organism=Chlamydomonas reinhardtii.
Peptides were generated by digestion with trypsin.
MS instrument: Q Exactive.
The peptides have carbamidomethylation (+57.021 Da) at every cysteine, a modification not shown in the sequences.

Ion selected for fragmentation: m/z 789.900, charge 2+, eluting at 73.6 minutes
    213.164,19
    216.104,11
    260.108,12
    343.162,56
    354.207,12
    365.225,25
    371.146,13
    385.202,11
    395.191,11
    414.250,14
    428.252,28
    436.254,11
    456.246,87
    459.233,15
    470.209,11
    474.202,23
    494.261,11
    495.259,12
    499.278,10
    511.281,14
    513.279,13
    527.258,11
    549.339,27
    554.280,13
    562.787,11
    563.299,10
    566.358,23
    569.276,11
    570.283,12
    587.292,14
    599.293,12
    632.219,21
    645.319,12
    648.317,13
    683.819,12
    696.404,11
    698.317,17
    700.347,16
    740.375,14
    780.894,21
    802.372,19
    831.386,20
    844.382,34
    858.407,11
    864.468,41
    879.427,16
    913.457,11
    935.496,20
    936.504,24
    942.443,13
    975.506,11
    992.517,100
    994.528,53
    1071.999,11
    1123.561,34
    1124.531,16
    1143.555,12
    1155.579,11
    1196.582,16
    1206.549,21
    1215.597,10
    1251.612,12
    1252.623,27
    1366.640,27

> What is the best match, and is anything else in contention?
1) VIDGAMGAEWLAAFK	confident, 99%

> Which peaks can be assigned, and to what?
* 365.225 = y3
* 436.254 = y4
* 549.339 = y5
* 864.468 = y7
* 935.496 = y8
* 992.517 = y9
* 1123.561 = y10
* 1251.612 = y12
* 1366.640 = y13
* 683.819 = y13^2
* 740.375 = y14^2
* 213.164 = b2
* 385.202 = b4
* 456.246 = b5
* 587.292 = b6
* 844.382 = b9
* 1143.555 = b11
* 975.506 = y9-NH3
* 569.276 = b6-H2O
* 1196.582 = b12-H2O
* 428.252 = a5
* 780.894 = precursor-H2O^2
* 260.108 = int. GAM

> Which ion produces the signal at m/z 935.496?
For m/z 935.496, the assignment is y8: the last 8 residues (AEWLAAFK), charge 1+.

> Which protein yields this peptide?
Acetyltransferase component of pyruvate dehydrogenase complex (CHLRE_09g386735v5, A0A2K3DCF4), residues 598 to 612.